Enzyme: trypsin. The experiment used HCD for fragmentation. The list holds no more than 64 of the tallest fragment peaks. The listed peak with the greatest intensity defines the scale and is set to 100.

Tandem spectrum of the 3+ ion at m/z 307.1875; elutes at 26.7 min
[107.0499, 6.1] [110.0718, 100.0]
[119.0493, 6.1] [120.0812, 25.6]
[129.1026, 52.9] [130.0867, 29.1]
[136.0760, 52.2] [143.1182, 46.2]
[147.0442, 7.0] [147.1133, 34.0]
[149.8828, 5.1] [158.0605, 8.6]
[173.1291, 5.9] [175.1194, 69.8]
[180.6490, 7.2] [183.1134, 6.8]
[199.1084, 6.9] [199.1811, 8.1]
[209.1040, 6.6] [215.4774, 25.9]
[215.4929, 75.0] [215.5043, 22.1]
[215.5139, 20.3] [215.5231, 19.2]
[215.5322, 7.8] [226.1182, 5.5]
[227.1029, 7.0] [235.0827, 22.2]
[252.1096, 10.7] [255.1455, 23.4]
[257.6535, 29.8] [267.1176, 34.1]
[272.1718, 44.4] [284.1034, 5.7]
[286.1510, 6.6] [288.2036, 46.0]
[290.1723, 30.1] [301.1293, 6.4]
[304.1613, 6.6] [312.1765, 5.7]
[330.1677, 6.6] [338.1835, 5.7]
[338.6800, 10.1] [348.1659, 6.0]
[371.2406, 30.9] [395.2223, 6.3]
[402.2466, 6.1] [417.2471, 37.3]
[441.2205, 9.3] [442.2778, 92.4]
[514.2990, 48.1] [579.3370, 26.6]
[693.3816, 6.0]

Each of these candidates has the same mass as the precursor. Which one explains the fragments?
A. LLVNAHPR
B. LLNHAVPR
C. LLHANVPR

(B)
Match counts for b and y ions: 3 for A, 7 for B and 4 for C.

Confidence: near certain
Fragment matches:
175.12: y1
272.17: y2
371.24: y3
442.28: y4
579.34: y5
290.17: y5++
693.38: y6
255.15: y2-NH3
338.68: y6-NH3++
395.22: y7-NH3++
199.18: a2
110.07: imm(H)